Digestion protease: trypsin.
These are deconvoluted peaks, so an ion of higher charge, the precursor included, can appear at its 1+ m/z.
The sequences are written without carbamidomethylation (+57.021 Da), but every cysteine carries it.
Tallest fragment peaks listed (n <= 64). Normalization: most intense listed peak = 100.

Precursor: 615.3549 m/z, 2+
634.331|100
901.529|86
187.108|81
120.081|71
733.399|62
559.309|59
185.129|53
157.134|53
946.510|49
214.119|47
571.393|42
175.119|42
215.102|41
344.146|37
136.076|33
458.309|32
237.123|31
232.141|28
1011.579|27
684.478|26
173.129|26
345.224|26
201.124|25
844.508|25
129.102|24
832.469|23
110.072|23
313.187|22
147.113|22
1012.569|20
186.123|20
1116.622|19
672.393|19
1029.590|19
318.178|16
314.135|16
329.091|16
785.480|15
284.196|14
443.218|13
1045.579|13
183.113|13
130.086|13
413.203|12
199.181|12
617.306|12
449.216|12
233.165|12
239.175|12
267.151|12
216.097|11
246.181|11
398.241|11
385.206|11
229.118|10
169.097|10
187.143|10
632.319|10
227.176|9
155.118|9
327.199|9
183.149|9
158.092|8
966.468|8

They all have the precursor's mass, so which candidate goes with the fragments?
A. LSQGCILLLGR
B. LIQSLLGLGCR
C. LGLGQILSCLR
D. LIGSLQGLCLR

A = LSQGCILLLGR.

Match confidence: secure
Peak labels: 901.529 -> y8, 571.393 -> y5, 175.119 -> y1, 458.309 -> y4, 232.141 -> y2, 684.478 -> y6, 173.129 -> a2, 345.224 -> y3, 201.124 -> b2, 844.508 -> y7, 1012.569 -> y9-NH3, 1116.622 -> y10, 1029.590 -> y9, 284.196 -> LLG internal, 183.113 -> b2-H2O, 158.092 -> y1-NH3